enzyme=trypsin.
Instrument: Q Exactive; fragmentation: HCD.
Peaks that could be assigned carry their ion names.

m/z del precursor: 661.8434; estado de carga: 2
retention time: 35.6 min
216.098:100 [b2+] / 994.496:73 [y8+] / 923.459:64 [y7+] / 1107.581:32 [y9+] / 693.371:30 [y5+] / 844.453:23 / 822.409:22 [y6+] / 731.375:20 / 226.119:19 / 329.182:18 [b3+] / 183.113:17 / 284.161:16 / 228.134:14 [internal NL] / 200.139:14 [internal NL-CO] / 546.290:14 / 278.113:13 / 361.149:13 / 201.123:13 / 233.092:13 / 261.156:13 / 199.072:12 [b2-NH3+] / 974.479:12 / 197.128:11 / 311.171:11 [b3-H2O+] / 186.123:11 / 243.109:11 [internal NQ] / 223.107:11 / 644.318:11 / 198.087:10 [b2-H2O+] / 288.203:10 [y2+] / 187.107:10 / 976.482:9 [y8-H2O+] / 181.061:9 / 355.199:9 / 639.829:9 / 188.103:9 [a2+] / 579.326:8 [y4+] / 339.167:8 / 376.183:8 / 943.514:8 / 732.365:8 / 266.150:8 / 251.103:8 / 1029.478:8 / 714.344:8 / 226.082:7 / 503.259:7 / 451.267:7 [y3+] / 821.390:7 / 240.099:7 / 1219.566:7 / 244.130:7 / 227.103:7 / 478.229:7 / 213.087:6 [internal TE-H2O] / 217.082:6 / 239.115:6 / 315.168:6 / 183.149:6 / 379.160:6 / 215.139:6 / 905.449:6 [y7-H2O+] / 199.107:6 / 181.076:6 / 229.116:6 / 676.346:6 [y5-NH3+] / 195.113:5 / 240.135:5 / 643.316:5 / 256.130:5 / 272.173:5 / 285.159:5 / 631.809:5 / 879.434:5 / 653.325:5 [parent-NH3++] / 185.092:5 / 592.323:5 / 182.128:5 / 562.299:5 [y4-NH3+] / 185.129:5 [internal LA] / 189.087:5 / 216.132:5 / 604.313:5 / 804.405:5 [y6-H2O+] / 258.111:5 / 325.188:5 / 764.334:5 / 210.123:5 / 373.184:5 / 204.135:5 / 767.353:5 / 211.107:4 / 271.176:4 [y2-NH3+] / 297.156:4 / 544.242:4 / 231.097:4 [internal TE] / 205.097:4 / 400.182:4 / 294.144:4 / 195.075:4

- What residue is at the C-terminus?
  Arginine (R)

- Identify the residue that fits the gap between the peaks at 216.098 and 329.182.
  The step is 113.084; leucine or isoleucine (L/I) has residue mass 113.084 and matches it.

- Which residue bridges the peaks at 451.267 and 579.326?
  Gap: 128.059 | Match: glutamine (Q) | Residue mass: 128.059

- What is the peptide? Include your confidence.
  TNLATENQYLR - 0.99

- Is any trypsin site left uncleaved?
  No missed sites.

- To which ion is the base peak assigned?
  m/z 216.098 = b2+; the first 2 residues (TN), charge 1+.